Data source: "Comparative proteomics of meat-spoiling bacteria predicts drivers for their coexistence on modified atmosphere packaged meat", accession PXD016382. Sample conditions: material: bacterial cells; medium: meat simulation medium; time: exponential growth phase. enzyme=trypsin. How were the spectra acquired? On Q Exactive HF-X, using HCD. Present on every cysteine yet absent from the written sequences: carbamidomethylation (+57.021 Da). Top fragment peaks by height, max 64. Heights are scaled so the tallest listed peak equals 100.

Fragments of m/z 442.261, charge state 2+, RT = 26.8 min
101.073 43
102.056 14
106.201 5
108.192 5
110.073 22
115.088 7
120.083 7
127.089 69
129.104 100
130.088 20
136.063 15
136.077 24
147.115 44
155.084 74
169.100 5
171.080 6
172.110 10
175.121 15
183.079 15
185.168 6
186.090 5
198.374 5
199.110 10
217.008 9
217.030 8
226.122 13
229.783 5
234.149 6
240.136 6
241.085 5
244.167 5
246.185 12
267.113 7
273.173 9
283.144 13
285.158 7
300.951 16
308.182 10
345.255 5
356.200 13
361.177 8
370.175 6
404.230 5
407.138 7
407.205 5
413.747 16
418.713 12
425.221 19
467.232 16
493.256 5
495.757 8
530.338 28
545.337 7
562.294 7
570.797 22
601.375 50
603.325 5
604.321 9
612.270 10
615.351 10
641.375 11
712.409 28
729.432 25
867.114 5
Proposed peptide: GPQAANVVK [secure, 99%]
Chemical formula: C38H66N12O12
Bond coverage: 8 of 8
Residues the ladder does not order: none
Annotation: 101.07 immonium Q; 127.09 a2; 129.10 y1-H2O; 130.09 y1-NH3; 147.12 y1; 155.08 b2; 186.09 int. AN; 226.12 int. PQ; 246.19 y2; 283.14 b3; 285.16 int. ANV; 345.26 y3; 356.20 int. AANV; 407.21 b5-H2O; 413.75 y8++; 425.22 b5; 530.34 y5; 601.38 y6; 712.41 y7-NH3; 729.43 y7